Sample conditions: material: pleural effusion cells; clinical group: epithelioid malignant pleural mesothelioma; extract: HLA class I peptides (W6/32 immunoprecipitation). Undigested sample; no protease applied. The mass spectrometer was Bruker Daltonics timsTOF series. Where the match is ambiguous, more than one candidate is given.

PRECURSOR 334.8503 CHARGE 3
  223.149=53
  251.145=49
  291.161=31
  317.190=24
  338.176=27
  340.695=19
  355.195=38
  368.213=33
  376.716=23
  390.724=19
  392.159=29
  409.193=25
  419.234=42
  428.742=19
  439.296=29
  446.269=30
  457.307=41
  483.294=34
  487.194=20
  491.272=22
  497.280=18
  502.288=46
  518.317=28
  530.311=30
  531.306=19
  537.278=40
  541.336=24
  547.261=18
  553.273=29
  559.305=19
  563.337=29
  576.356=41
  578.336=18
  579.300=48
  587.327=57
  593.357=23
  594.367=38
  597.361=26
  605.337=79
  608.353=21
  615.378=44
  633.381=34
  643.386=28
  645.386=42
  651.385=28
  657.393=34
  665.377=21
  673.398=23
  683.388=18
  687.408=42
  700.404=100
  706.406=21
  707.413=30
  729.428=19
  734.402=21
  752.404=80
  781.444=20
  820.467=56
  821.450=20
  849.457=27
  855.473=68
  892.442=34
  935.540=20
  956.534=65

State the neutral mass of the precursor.
1001.529 Da = 3 × (m/z − 1.00728).

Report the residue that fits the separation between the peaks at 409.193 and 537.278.
The two peaks differ by 128.085; this matches lysine (K), residue mass 128.095.

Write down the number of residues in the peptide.
8 amino acid residues.

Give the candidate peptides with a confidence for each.
HISKKWGF
Match probability: 0.99

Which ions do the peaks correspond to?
{"y3": 409.193, "y4": 537.278, "y5": 665.377, "y6": 752.404, "y6 2+": 376.716, "b2": 251.145, "b3": 338.176, "b5": 594.367, "b6 2+": 390.724, "b7 2+": 419.234, "y6-H2O": 734.402, "b5-H2O": 576.356, "b7-NH3": 820.467, "a2": 223.149, "internal-ISKK": 457.307, "internal-SKKW": 530.311, "internal-SKKW 13C": 531.306}